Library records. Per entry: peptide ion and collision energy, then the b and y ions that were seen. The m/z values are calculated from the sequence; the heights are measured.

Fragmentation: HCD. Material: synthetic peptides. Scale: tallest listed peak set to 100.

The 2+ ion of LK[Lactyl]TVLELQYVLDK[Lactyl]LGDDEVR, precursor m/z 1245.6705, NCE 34
(175.119, 55) y1 | (274.187, 39) y2 | (314.207, 100) b2 | (403.230, 35) y3 | (415.255, 63) b3 | (514.324, 19) b4
(518.257, 54) y4 | (633.284, 13) y5 | (690.305, 88) y6 | (756.450, 18) b6 | (803.389, 39) y7 | (869.534, 14) b7
(1003.505, 84) y8 | (1118.532, 52) y9 | (1231.616, 56) y10 | (1330.685, 63) y11 | (1493.748, 61) y12 | (1621.807, 17) y13
(1734.891, 15) y14 | (1863.933, 16) y15

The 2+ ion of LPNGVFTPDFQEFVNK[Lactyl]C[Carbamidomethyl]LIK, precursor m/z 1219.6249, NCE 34
(147.113, 33) y1 | (211.144, 37) b2 | (260.197, 21) y2 | (325.187, 19) b3 | (373.281, 26) y3 | (382.208, 100) b4
(481.277, 75) b5 | (628.345, 22) b6 | (729.393, 19) b7 | (953.473, 26) b16(2+) | (1216.600, 12) b11 | (1345.642, 21) b12

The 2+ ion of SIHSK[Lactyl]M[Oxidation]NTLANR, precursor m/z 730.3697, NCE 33
(175.119, 20) y1 | (201.123, 6) b2 | (289.162, 7) y2 | (338.182, 54) b3 | (360.199, 12) y3 | (425.214, 26) b4
(473.283, 9) y4 | (574.331, 7) y5 | (625.330, 6) b5 | (630.312, 100) y10(2+) | (688.374, 21) y6 | (835.409, 13) y7
(1035.525, 23) y8 | (1122.557, 59) y9 | (1259.616, 8) y10

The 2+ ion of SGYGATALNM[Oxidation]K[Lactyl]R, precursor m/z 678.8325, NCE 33
(145.061, 8) b2 | (175.119, 30) y1 | (308.124, 16) b3 | (365.146, 23) b4 | (375.235, 16) y2 | (410.721, 3) y6(2+)
(436.183, 15) b5 | (461.245, 4) y7(2+) | (522.270, 14) y3 | (537.230, 6) b6 | (606.806, 4) y10(2+) | (636.313, 72) y4
(749.397, 76) y5 | (820.435, 77) y6 | (921.482, 100) y7 | (992.519, 32) y8 | (1049.541, 74) y9 | (1212.604, 3) y10

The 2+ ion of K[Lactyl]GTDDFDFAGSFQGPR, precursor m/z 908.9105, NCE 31
(175.119, 16) y1 | (258.145, 65) b2 | (272.172, 17) y2 | (329.193, 45) y3 | (359.193, 43) b3 | (457.252, 18) y4
(474.219, 31) b4 | (589.246, 26) b5 | (604.320, 21) y5 | (607.254, 3) b11(2+) | (672.304, 3) y12(2+) | (691.352, 21) y6
(736.315, 4) b6 | (748.374, 100) y7 | (819.411, 92) y8 | (851.342, 10) b7 | (966.479, 86) y9 | (998.410, 3) b8
(1069.447, 1) b9 | (1081.506, 86) y10 | (1213.501, 1) b11 | (1228.575, 51) y11 | (1343.601, 32) y12 | (1360.569, 1) b12
(1458.628, 25) y13 | (1559.676, 14) y14 | (1616.698, 22) y15

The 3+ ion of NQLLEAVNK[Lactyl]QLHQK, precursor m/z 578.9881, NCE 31
(147.113, 87) y1 | (243.109, 100) b2 | (275.171, 20) y2 | (356.193, 22) b3 | (412.230, 34) y3 | (469.277, 25) b4
(484.270, 10) y7(2+) | (525.314, 32) y4 | (533.804, 17) y8(2+) | (569.322, 31) y9(2+) | (598.320, 27) b5 | (633.844, 51) y10(2+)
(653.373, 32) y5 | (669.357, 3) b6 | (690.386, 22) y11(2+) | (746.928, 27) y12(2+) | (768.425, 12) b7 | (794.926, 3) b13(2+)
(853.489, 23) y6 | (967.532, 58) y7 | (1066.600, 26) y8 | (1137.637, 5) y9 | (1266.680, 12) y10

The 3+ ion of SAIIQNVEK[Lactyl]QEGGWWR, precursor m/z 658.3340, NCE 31
(159.076, 26) b2 | (175.119, 51) y1 | (272.160, 85) b3 | (274.142, 1) y3(2+) | (302.653, 1) y4(2+) | (331.164, 1) y5(2+)
(361.198, 39) y2 | (385.245, 15) b4 | (459.714, 1) y7(2+) | (513.303, 18) b5 | (528.290, 2) b9(2+) | (547.278, 10) y3
(559.773, 10) y8(2+) | (604.299, 21) y4 | (624.294, 1) y9(2+) | (627.346, 10) b6 | (661.320, 100) y5 | (685.352, 1) b12(2+)
(726.414, 9) b7 | (790.363, 72) y6 | (794.879, 10) y12(2+) | (806.902, 1) b14(2+) | (851.421, 1) y13(2+) | (855.457, 6) b8
(918.422, 37) y7 | (943.481, 6) y15(2+) | (1055.573, 1) b9 | (1118.538, 20) y8 | (1247.580, 12) y9 | (1346.649, 1) y10
(1460.692, 3) y11 | (1588.750, 2) y12

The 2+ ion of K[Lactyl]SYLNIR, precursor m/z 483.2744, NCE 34
(175.119, 19) y1 | (288.155, 11) b2 | (288.203, 5) y2 | (402.246, 15) y3 | (451.219, 9) b3 | (515.330, 28) y4
(678.393, 70) y5 | (765.425, 100) y6